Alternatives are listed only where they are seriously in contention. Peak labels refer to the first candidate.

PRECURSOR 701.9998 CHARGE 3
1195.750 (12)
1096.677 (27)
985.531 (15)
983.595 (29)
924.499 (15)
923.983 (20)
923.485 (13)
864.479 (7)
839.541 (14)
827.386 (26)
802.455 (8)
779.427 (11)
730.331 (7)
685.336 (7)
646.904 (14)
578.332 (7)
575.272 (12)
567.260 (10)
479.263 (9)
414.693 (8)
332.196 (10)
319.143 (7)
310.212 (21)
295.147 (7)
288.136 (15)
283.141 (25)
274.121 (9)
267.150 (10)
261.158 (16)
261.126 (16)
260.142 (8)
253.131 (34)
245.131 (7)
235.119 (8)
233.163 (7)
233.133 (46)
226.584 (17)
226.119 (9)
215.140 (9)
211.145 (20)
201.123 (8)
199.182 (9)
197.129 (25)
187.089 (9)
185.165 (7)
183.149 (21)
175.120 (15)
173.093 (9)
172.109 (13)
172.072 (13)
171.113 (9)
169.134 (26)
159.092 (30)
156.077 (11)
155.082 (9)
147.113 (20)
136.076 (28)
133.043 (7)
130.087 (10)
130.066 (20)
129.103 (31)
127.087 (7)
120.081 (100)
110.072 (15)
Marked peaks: 110.072 is Imm-H; 120.081 is Imm-F; 136.076 is Imm-Y; 156.077 is y1; 159.092 is Imm-W; 172.072 is b2; 235.119 is y2-H2O; 253.131 is y2; 283.141 is int(PGQ); 319.143 is b3; 730.331 is y5; 827.386 is y6
Sequence: GNFFLTWEPGQPYWQPH, 90%
Precursor error: +6.5 ppm
Intensity explained: 30%
Bonds covered: 6 of 16
Observed mass: 2102.978 Da
Specificity: one end was not made by the enzyme
Stretches of unproven order: G1-N2, F4-Q11, Y13-Q15

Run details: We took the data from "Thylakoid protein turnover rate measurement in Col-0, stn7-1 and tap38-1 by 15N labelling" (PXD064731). Source species: Arabidopsis thaliana. Recorded for this sample: strain: Col-0; genotype: wild type; treatment: 15N metabolic labelling. Protein cleavage by trypsin. MS/MS on Orbitrap Exploris 240, fragmentation by HCD.